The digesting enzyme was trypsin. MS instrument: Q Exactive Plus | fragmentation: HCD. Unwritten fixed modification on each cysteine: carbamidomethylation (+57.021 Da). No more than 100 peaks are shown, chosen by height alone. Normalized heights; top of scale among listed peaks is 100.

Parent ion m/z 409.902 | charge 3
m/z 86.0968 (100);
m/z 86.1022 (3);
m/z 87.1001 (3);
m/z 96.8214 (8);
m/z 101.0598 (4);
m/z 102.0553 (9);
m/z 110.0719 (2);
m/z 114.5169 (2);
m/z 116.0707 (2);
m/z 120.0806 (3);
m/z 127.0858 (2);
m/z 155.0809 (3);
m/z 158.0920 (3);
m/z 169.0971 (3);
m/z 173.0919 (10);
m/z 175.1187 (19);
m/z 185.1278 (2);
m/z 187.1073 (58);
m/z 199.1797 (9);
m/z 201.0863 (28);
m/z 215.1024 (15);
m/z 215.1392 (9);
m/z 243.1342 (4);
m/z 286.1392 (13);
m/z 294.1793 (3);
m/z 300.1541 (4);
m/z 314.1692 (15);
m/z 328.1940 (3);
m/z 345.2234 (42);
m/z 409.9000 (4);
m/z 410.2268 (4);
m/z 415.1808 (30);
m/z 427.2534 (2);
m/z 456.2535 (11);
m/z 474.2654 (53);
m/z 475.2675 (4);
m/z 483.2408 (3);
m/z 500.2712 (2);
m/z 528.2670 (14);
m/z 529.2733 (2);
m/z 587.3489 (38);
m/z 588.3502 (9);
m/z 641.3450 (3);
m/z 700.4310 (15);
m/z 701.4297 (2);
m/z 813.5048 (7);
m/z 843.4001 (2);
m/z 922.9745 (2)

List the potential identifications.
DVAEILLEGLR - 99%

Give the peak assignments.
86.0968 → imm(L/I)
87.1001 → imm(L/I) isotope
102.0553 → imm(E)
158.0920 → y1-NH3
173.0919 → int(AE-CO)
175.1187 → y1
187.1073 → a2
201.0863 → int(AE)
215.1024 → b2
215.1392 → int(EI-CO)
243.1342 → int(EI)
286.1392 → b3
294.1793 → y5²⁺
300.1541 → int(VAE)
314.1692 → int(AEI)
328.1940 → y3-NH3
345.2234 → y3
409.9000 → parent³⁺
415.1808 → b4
427.2534 → int(AEIL)
456.2535 → y4-H2O
474.2654 → y4
475.2675 → y4 isotope
500.2712 → a5
528.2670 → b5
529.2733 → b5 isotope
587.3489 → y5
588.3502 → y5 isotope
641.3450 → b6
700.4310 → y6
701.4297 → y6 isotope
813.5048 → y7

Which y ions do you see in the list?
y1, y3, y4, y5, y6 and y7.

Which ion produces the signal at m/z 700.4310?
m/z: 700.4310 | Ion: y6 | Description: the last 6 residues (LLEGLR), charge 1+

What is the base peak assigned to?
The peak at m/z 86.0968 belongs to imm(L/I), i.e. the immonium ion of leucine or isoleucine.